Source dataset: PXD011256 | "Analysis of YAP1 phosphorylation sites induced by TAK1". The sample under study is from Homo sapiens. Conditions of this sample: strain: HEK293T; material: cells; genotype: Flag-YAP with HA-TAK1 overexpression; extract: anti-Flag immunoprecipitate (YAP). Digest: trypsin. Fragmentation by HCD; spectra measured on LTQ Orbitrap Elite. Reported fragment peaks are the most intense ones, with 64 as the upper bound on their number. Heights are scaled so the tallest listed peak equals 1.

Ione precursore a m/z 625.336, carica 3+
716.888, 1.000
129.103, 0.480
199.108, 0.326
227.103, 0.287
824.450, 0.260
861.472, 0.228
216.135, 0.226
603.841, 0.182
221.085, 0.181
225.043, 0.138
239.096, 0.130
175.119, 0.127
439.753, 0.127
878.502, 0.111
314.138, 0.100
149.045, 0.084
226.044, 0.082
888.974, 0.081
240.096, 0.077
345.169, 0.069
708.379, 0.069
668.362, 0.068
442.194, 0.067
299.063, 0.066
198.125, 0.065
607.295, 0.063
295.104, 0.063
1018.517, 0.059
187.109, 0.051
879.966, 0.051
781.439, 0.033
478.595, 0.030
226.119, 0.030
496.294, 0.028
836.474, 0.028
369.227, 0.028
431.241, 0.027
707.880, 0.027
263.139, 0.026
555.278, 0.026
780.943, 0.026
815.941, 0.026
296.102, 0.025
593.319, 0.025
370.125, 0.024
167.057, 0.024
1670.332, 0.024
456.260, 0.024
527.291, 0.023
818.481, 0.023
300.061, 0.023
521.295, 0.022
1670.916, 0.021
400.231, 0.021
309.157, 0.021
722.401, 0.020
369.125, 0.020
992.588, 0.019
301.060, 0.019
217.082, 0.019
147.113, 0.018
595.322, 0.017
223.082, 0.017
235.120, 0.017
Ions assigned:
  175.119 y1
  400.231 y3
  781.439 y6
  878.502 y7
  439.753 y7++
  496.294 y8++
  603.841 y10++
  668.362 y11++
  716.888 y12++
  780.943 y13++
  824.450 y14++
  888.974 y15++
  227.103 b2
  314.138 b3
  861.472 y7-NH3
  431.241 y7-NH3++
  595.322 y10-NH3++
  707.880 y12-H2O++
  708.379 y12-NH3++
  815.941 y14-NH3++
  879.966 y15-H2O++
  199.108 a2
  198.125 int(PQ-CO)
  216.135 int(SK)
  217.082 int(ES)
  226.119 int(PQ)
  442.194 int(PESQ)
  555.278 int(PESQI)
Peptide call: PESKPESQIPPQRPQR
Reliability: 99%
PTMs: none; Molecular formula: C80H132N26O26; Calculated monoisotopic mass: 1872.9806 Da; Matched intensity: 64%; Bond coverage: 11 of 15; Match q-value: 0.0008; Stretches of unproven order: S7-Q8, P11-R13, P14-Q15